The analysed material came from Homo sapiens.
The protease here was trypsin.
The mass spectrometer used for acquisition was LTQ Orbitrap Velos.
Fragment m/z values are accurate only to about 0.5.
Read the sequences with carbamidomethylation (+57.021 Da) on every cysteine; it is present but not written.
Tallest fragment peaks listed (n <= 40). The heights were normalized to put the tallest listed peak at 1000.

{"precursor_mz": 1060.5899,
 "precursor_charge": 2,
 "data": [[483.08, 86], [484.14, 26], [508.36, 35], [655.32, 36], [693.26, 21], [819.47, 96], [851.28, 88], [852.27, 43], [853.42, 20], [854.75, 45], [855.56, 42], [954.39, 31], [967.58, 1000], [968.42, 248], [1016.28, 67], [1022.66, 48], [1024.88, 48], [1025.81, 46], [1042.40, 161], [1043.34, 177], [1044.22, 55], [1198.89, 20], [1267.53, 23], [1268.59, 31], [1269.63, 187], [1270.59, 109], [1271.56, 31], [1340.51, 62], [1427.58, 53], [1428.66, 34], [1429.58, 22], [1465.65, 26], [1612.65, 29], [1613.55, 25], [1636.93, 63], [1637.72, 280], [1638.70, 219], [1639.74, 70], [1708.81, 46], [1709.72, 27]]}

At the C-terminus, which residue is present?
Lysine [K].

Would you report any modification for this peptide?
The answer is yes: a SILAC label on K21.

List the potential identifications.
GEPGAAPLSAPAFSLVFPFLK[+4.0251] (99%)

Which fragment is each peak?
b6 at 483.08 | b6 isotope at 484.14 | y4 at 508.36 | y5 at 655.32 | b8 at 693.26 | y15(2+) at 819.47 | b10 at 851.28 | b10 isotope at 852.27 | y16(2+) at 854.75 | y8 at 954.39 | y19(2+) at 967.58 | y11 at 1269.63 | y11 isotope at 1270.59 | y12 at 1340.51 | y13 at 1427.58 | y13 isotope at 1428.66 | b16 at 1465.65 | b17 at 1612.65 | b17 isotope at 1613.55 | y15 at 1637.72 | y15 isotope at 1638.70 | y16 at 1708.81 | b18 at 1709.72

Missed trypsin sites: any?
The peptide contains none.

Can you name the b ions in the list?
b6, b8, b10, b16, b17 and b18.